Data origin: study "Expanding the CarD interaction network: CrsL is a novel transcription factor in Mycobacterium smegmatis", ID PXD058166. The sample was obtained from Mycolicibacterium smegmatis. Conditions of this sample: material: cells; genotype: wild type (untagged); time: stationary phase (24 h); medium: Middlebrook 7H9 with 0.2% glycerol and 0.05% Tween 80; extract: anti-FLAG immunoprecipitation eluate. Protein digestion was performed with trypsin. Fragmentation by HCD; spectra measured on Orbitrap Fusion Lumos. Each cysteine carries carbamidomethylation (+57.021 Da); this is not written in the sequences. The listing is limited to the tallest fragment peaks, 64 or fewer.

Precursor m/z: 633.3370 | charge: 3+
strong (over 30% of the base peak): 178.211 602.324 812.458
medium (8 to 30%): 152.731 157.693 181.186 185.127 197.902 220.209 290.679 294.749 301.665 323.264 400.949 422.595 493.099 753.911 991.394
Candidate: LAETWLDGVTPLPAGTTR - low, 60%
Measured neutral mass: 1896.989 Da
Peak identities:
y6	602.324
y6++	301.665
y8 +PL	812.458
b2 +LA	185.127